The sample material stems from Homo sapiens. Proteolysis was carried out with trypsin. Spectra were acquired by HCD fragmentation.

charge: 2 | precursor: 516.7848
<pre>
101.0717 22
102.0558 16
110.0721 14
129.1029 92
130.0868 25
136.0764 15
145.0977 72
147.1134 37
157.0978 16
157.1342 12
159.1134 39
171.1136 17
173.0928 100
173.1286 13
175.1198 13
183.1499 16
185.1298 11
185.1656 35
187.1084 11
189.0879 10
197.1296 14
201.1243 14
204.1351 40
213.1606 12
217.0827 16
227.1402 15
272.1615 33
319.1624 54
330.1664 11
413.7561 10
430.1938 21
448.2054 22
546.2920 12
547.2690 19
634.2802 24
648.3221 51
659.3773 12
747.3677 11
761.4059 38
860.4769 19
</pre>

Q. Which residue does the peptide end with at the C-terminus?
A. Lysine (K).

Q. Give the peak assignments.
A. 147.1134 y1+ +K; 204.1351 y2+ +G; 319.1624 y3+ +N[Deamidated]; 448.2054 y4+ +E; 547.2690 y5+ +V; 648.3221 y6+ +T; 761.4059 y7+ +I; 860.4769 y8+ +V; 173.0928 b2+ +TA; 272.1615 b3+ +V; 129.1029 y1-H2O+; 130.0868 y1-NH3+; 187.1084 y2-NH3+; 430.1938 y4-H2O+; 145.0977 a2+; 171.1136 internal AV; 173.1286 internal TV-CO; 185.1656 internal VI-CO; 201.1243 internal TV; 213.1606 internal VI; 330.1664 internal TVE; 102.0558 imm(E)

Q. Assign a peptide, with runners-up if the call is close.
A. TAVITVEN[Deamidated]GK, 99%

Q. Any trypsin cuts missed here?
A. No site was missed.

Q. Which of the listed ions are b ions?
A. b2 and b3.

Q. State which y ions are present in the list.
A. y1, y2, y3, y4, y5, y6, y7 and y8.